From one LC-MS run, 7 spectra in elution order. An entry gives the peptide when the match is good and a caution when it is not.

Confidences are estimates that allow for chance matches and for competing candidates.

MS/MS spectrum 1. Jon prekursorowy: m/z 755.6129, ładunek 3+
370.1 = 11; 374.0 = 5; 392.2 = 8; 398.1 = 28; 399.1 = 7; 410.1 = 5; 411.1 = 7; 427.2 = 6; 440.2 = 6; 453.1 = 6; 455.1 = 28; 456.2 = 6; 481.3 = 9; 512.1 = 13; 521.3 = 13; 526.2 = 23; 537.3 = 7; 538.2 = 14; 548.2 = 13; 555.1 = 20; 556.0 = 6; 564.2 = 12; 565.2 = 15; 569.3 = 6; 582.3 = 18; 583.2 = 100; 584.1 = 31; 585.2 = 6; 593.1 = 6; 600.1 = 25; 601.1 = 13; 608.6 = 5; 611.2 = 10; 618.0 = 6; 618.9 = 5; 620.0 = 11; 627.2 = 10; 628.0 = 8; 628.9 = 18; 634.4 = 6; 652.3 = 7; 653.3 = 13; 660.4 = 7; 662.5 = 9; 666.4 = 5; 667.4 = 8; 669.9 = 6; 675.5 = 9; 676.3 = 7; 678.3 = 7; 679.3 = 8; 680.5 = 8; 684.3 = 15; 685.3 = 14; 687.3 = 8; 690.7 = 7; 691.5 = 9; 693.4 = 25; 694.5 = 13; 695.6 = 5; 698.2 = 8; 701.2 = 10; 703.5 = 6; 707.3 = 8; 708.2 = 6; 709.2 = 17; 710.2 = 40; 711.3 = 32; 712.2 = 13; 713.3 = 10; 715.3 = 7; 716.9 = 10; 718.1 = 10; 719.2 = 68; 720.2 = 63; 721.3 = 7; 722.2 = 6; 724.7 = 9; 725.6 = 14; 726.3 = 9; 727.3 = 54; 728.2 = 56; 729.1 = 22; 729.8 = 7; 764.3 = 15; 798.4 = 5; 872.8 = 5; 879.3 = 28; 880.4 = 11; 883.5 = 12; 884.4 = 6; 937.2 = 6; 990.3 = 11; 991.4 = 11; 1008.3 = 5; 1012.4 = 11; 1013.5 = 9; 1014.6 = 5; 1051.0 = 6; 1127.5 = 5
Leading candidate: GLGEHEMEEDEEDY[Phospho]ESSAK isolated at M+1 - likely / GLGEHEMEEDEEDYESS[Phospho]AK isolated at M+1 - unlikely
Fragment matches, assuming the first:
* 392.2 = y4
* 521.3 = y5
* 564.2 = b10^2
* 569.3 = y9^2
* 628.9 = b11^2
* 691.5 = y11^2
* 693.4 = b12^2
* 764.3 = y6
* 879.3 = y7
* 880.4 = y7 iso1
* 883.5 = b8
* 884.4 = b8 iso1
* 990.3 = y8-H2O
* 1008.3 = y8
* 1012.4 = b9
* 1127.5 = b10

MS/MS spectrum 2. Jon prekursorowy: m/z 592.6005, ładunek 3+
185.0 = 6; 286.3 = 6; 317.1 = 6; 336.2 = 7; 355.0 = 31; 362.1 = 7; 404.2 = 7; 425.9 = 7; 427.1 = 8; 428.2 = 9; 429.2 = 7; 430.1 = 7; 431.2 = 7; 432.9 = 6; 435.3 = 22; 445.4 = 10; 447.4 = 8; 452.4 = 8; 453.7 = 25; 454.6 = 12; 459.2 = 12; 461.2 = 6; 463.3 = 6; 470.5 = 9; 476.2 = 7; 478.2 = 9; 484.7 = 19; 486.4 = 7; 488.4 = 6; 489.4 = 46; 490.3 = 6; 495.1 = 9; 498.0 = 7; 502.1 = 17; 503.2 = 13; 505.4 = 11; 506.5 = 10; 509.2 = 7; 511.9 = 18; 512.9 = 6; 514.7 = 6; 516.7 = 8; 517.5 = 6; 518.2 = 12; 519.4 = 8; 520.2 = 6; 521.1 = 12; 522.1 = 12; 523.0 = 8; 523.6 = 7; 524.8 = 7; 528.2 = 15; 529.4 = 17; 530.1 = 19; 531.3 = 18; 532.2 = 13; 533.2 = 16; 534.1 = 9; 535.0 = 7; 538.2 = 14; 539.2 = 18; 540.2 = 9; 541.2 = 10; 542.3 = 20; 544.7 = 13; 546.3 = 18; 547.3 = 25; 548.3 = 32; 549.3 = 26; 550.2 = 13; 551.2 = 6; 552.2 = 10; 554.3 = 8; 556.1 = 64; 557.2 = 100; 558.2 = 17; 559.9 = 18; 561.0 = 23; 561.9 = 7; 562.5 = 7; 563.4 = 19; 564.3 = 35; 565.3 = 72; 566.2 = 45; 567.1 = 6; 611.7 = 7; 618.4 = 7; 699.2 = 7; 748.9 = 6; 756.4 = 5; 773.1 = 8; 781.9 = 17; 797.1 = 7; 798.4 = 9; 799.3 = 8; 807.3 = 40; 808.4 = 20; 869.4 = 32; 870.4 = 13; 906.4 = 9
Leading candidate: VIEDDPEAVY[Phospho]TTTGGK isolated at M+1 - likely
Fragment matches:
* 362.1 = y4
* 435.3 = b8^2
* 453.7 = y8^2
* 463.3 = y5
* 484.7 = b9^2
* 489.4 = y9^2
* 546.3 = y6-H2O
* 564.3 = y6
* 781.9 = y14^2
* 798.4 = b7
* 807.3 = y7
* 808.4 = y7 iso1
* 869.4 = b8
* 870.4 = b8 iso1
* 906.4 = y8

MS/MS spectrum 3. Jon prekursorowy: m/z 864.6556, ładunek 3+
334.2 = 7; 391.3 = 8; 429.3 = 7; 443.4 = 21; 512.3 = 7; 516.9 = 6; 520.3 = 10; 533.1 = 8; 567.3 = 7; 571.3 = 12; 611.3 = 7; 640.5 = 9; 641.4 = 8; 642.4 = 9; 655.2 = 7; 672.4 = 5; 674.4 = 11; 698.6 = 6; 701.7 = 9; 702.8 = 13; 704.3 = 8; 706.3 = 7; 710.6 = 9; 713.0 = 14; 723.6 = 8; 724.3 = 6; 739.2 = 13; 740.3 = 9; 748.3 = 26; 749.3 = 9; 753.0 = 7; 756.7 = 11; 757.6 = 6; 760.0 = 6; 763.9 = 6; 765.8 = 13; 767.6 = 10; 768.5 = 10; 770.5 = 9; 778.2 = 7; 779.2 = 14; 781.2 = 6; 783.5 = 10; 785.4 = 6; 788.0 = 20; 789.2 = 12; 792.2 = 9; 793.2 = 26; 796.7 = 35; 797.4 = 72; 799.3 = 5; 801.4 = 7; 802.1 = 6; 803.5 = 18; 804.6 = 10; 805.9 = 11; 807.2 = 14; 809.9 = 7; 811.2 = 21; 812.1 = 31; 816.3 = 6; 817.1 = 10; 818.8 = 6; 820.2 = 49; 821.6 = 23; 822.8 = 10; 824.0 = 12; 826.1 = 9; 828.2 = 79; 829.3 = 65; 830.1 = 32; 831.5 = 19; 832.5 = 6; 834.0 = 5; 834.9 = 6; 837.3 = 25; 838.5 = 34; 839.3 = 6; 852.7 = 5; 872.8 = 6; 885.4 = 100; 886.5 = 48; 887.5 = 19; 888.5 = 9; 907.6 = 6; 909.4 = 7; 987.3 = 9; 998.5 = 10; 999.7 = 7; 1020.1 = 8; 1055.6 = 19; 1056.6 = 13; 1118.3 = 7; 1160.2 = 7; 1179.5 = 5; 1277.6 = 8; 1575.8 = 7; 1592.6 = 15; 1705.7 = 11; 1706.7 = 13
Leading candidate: Q[Deamidated]ASASYDS[Phospho]EEEEEGLPM[Oxidation]SYDEK isolated at M+1 - probable
Fragment matches:
* 391.3 = y3
* 429.3 = b5-NH3
* 443.4 = y7^2
* 655.2 = b12-H3PO4^2
* 704.3 = b12^2
* 706.3 = b7-H2O
* 713.0 = y12-H2O^2
* 724.3 = b7
* 748.3 = b14-H3PO4^2
* 760.0 = b13-H2O^2
* 793.2 = b8-H3PO4
* 797.4 = b14^2
* 885.4 = y7
* 886.5 = y7 iso1
* 998.5 = y8
* 999.7 = y8 iso1
* 1055.6 = y9
* 1056.6 = y9 iso1
* 1705.7 = b16-H3PO4

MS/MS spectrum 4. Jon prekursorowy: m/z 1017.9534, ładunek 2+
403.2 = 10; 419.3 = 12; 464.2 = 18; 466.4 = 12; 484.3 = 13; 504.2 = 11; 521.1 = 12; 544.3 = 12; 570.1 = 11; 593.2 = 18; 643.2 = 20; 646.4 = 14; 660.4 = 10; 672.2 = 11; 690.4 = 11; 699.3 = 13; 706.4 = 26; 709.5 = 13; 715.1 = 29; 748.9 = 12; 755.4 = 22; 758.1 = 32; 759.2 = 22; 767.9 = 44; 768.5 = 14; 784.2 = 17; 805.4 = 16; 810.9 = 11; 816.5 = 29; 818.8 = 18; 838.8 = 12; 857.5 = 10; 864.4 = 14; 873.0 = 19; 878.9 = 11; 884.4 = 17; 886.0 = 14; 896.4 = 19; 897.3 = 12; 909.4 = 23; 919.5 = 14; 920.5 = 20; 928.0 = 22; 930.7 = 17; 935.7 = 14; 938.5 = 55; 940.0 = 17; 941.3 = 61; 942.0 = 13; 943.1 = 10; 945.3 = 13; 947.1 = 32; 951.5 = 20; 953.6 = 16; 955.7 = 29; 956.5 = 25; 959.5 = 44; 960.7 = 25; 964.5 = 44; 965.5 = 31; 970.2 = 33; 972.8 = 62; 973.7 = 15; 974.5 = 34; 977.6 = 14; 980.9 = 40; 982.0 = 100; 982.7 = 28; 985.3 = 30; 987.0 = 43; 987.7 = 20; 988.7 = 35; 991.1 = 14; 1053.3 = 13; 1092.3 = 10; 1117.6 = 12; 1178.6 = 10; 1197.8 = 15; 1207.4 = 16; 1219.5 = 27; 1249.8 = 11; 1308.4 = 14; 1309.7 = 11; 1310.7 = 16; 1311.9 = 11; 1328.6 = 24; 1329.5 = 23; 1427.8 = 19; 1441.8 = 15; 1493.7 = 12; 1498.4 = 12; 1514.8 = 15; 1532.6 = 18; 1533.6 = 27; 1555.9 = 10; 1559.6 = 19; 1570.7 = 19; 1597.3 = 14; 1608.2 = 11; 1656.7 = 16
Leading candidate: TTSVISHTY[Phospho]EEIETESK isolated at M+1 - likely
Fragment matches:
* 464.2 = y4
* 484.3 = b5-H2O
* 593.2 = y5
* 706.4 = y6
* 873.0 = y14^2
* 964.5 = y8
* 965.5 = y8 iso1
* 1207.4 = y9
* 1308.4 = y10
* 1328.6 = b11
* 1329.5 = b11 iso1
* 1532.6 = y12
* 1570.7 = b13

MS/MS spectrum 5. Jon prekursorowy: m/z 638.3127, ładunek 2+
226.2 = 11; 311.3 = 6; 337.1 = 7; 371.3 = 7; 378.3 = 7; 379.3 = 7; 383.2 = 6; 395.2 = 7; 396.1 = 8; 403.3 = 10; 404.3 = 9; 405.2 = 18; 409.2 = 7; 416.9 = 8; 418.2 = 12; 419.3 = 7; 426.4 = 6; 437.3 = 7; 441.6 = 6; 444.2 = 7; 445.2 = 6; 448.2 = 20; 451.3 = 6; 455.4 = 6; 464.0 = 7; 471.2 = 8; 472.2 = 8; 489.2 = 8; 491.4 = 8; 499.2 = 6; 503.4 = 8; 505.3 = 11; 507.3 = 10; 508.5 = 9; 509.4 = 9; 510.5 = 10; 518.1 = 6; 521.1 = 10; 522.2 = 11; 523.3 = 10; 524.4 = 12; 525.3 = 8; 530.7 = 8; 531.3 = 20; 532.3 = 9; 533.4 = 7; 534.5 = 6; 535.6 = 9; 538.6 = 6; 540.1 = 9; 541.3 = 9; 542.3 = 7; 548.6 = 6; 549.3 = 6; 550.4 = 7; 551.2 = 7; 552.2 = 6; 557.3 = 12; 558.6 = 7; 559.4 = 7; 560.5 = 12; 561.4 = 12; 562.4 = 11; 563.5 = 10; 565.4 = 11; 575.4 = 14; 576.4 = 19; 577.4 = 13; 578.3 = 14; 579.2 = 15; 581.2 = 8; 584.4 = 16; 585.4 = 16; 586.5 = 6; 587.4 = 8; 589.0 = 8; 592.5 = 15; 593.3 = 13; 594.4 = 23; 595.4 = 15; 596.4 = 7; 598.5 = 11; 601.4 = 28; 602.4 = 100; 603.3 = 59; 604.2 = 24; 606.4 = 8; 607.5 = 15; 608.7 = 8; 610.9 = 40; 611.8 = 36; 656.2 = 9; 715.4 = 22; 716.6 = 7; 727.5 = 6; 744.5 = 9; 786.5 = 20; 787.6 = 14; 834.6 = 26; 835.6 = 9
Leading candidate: SSSNLALALY[Phospho]R isolated at M+1 - confident
Fragment matches:
* 418.2 = y2
* 471.2 = b5-H2O
* 472.2 = b5-NH3
* 489.2 = b5
* 531.3 = y3
* 532.3 = y3 iso1
* 584.4 = y4-H2O
* 602.4 = y4
* 715.4 = y5
* 727.5 = b8-NH3
* 744.5 = b8
* 786.5 = y6

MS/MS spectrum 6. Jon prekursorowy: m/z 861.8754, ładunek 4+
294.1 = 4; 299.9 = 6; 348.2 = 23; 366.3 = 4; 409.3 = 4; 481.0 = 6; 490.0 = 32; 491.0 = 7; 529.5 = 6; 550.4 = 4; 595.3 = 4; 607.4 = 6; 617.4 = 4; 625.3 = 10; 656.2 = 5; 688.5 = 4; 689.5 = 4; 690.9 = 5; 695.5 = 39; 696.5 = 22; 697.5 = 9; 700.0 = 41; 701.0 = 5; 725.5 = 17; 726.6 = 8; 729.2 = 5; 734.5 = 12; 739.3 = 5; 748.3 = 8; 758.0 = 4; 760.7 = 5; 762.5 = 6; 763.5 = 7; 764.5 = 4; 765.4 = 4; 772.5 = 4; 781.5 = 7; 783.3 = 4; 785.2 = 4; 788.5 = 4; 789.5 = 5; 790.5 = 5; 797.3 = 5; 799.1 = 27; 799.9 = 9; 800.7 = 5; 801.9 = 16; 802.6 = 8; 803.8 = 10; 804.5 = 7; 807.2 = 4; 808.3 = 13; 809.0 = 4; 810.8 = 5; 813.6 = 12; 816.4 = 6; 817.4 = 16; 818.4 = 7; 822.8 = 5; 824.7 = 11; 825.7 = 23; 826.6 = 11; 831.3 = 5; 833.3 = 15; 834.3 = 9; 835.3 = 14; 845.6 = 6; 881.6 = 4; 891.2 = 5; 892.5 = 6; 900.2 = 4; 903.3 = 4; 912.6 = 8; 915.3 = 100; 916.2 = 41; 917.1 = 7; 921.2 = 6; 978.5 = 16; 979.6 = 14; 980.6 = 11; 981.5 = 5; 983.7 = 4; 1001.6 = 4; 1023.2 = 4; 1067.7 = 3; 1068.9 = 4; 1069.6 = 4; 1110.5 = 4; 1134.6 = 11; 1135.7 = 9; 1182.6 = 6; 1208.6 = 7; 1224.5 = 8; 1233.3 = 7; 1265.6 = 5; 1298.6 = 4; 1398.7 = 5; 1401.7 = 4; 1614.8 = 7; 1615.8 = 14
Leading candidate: DPDSNPY[Phospho]SLLDTSEPEPPVDSEPGEPPPASAR isolated at M+2 - possible / DPDSN[Deamidated]PY[Phospho]SLLDTSEPEPPVDSEPGEPPPASAR isolated at M+1 - unlikely
Fragment matches, assuming the first:
* 348.2 = y7^2
* 490.0 = y10^2
* 695.5 = y7
* 696.5 = y7 iso1
* 700.0 = b12^2
* 801.9 = y16^2
* 824.7 = y8
* 881.6 = y9
* 915.3 = y18^2
* 978.5 = y10
* 1023.2 = y20^2
* 1069.6 = b9
* 1182.6 = b10
* 1398.7 = b12
* 1614.8 = b14
* 1615.8 = y30^2

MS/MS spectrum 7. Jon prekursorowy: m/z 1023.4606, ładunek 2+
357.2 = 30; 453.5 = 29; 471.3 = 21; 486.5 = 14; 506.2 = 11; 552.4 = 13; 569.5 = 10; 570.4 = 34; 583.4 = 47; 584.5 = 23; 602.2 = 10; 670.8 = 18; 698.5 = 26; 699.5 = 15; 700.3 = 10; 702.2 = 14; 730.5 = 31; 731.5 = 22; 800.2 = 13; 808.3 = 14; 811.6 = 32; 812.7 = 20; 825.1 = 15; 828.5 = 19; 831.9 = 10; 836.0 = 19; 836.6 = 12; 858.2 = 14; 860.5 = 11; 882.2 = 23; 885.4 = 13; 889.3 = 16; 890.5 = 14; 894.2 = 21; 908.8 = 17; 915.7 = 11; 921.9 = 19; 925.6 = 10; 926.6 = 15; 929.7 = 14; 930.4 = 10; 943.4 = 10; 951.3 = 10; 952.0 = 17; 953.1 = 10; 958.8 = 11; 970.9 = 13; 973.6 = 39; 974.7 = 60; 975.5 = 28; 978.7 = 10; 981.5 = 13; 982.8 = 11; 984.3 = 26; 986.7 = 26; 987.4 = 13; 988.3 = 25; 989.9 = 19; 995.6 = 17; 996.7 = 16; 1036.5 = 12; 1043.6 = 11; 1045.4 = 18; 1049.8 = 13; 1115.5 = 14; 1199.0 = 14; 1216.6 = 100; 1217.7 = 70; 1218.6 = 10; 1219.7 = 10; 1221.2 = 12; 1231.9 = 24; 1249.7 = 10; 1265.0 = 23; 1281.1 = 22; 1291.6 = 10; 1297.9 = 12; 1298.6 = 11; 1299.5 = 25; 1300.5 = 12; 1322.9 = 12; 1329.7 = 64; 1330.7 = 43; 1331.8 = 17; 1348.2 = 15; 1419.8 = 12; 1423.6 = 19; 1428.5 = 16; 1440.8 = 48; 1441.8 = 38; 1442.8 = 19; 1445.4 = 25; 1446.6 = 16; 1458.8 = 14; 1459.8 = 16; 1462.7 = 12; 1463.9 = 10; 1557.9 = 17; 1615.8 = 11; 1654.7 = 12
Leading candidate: QETEVELY[Phospho]NEFPEPIK isolated at M+1 - probable
Fragment matches:
* 357.2 = y3
* 471.3 = b4-NH3
* 486.5 = y4
* 570.4 = b5-NH3
* 583.4 = y5
* 584.5 = y5 iso1
* 730.5 = y6
* 811.6 = b7-H2O
* 812.7 = b7-H2O iso1
* 973.6 = y8
* 1216.6 = y9
* 1217.7 = y9 iso1
* 1298.6 = b10-NH3
* 1329.7 = y10
* 1330.7 = y10 iso1
* 1458.8 = y11
* 1462.7 = b11
* 1557.9 = y12

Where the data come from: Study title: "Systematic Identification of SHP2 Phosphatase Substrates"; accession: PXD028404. The sample under study is from Homo sapiens. The sample: strain: HEK293 SHP2 knockout; material: cells; genotype: wild-type SHP2; treatment: EGF; extract: global, PT66 phosphotyrosine antibody and PolyMAC enrichment. Digestion was done with trypsin. Acquisition details: instrument LTQ Orbitrap Velos, fragmentation CID. MS2 resolution: low (0.5 m/z tolerance).